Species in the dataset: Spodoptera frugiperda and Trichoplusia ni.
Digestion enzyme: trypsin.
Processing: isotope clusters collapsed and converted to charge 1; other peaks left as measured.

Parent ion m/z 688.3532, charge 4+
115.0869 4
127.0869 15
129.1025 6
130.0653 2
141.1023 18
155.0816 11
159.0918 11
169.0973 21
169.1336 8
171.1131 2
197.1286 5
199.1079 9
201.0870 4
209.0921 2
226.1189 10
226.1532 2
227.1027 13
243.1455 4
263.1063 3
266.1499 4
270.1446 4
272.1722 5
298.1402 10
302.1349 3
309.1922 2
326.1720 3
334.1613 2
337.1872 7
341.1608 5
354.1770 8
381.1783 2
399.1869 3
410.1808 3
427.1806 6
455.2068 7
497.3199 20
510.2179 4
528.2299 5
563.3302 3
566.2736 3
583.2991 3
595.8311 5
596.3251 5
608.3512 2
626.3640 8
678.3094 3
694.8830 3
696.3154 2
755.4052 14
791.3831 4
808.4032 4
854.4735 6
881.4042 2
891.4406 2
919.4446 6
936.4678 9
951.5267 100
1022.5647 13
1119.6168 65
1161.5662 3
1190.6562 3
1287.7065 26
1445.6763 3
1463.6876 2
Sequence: GPWNKPQQPEAETPAPAPVEEPKPR [0.99]
Formula: C123H188N34O38
Precursor mass error: +0.5 ppm
Intensity explained: 92%
Bond coverage: 17 of 24
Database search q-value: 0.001
Source protein: Protein CDV3 homolog (LOC118279945, A0A2H1W611)
Taxon: Spodoptera frugiperda
Observed mass: 2749.384 Da
Stretches of unproven order: G1-P2, P6-Q7, P9-E12, P22-K23, P24-R25
Matched peaks: a2 at 127.0869, internal PA-CO at 141.1023, b2 at 155.0816, imm. W at 159.0918, internal PA at 169.0973, internal PV-CO at 169.1336, internal TP-CO at 171.1131, internal PV at 197.1286, internal TP at 199.1079, internal EA at 201.0870, internal PE-H2O at 209.0921, internal PQ at 226.1189, internal KP at 226.1532, internal PE at 227.1027, internal NK at 243.1455, internal PAP at 266.1499, internal TPA at 270.1446, y2 at 272.1722, internal PEA at 298.1402, internal AET at 302.1349, internal PVE at 326.1720, internal PAPA at 337.1872, b3 at 341.1608, internal PQQ at 354.1770, internal AETP at 399.1869, internal PEAE at 427.1806, b4 at 455.2068, y4 at 497.3199, internal PEAET at 528.2299, b5-NH3 at 566.2736, b5 at 583.2991, y11(2+) at 595.8311, y5-H2O at 608.3512, y5 at 626.3640, y13(2+) at 694.8830, y6 at 755.4052, b7-NH3 at 791.3831, b7 at 808.4032, y7 at 854.4735, b17-H2O(2+) at 891.4406, b8-NH3 at 919.4446, b8 at 936.4678, y8 at 951.5267, y9 at 1022.5647, y10 at 1119.6168, y11 at 1190.6562, y12 at 1287.7065, b13-H2O at 1445.6763, b13 at 1463.6876